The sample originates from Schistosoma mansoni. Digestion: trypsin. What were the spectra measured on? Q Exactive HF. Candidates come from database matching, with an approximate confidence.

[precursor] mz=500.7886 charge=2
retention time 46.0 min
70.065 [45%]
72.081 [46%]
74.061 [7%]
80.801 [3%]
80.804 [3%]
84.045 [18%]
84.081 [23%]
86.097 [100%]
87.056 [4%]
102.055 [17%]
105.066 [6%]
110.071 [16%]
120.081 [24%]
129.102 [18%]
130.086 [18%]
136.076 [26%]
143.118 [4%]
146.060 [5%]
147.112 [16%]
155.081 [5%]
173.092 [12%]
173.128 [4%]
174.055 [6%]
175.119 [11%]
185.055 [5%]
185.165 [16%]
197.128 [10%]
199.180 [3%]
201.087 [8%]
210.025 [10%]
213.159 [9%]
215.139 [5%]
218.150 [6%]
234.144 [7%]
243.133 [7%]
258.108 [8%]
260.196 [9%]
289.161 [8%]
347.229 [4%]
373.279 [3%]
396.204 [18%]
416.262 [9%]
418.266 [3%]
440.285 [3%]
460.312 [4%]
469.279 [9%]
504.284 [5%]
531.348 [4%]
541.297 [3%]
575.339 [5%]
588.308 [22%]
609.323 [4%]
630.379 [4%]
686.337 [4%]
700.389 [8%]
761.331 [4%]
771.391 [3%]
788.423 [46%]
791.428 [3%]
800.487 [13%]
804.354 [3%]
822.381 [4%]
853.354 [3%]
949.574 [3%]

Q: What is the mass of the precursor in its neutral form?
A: 999.563 Da, the result of (m/z minus 1.00728) times 2.

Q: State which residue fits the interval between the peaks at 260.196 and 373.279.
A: Spacing 113.083 -> leucine or isoleucine (L/I), residue mass 113.084.

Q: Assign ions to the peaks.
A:
147.112  y1 +K
260.196  y2 +L
373.279  y3 +I
630.379  y6 +GAE
800.487  y8 +GL
201.087  b2 +AE
258.108  b3 +G
129.102  y1-H2O
130.086  y1-NH3
173.092  a2
84.045  immonium E-H2O
84.081  immonium K-NH3
86.097  immonium L/I
102.055  immonium E

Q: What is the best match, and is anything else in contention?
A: AEGLGAEILK - near certain

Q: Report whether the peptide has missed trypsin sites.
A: Missed cleavages: none.

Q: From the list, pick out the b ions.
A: b2 and b3.

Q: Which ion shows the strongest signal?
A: The peak at m/z 86.097 comes from immonium L/I, that is, the immonium ion of leucine or isoleucine.

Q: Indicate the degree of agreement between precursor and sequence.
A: +2.6 ppm, based on a calculated m/z of 500.7873.